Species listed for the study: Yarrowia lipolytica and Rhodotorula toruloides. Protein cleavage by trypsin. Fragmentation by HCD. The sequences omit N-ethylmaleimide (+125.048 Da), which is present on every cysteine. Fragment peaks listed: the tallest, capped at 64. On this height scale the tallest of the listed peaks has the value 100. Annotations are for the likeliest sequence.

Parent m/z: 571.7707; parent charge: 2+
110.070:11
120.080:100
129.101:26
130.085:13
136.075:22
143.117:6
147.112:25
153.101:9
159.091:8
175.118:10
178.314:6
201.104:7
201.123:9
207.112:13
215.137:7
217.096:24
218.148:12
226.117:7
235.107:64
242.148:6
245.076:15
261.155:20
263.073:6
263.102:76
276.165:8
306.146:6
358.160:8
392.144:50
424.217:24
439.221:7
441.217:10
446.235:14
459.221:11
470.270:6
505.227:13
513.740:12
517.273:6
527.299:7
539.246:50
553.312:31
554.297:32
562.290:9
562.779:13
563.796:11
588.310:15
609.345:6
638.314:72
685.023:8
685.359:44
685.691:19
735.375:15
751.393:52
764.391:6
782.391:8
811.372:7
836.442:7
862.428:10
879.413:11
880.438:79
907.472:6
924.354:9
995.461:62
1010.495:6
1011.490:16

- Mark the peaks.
  120.080 = imm(F), 129.101 = y1-H2O, 130.085 = y1-NH3, 136.075 = imm(Y), 147.112 = y1, 235.107 = a2, 245.076 = int. DE, 261.155 = y2, 263.102 = b2, 358.160 = int. DEL, 392.144 = b3, 424.217 = y3, 505.227 = b4, 539.246 = y4, 638.314 = y5, 751.393 = y6, 862.428 = y7-H2O, 880.438 = y7, 995.461 = y8

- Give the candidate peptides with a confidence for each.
  FDELVDYNK (99%)

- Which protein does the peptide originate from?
  1-(5-phosphoribosyl)-5-[(5-phosphoribosylamino)methylideneamino] imidazole-4-carboxamide isomerase (FGENESH: predicted gene_17.61, A0A0K3CRL4, Rhodotorula toruloides), residues 243 to 251.

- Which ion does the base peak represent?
  The ion imm(F) gives the peak at m/z 120.080; it corresponds to the immonium ion of phenylalanine.

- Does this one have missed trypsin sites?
  None present.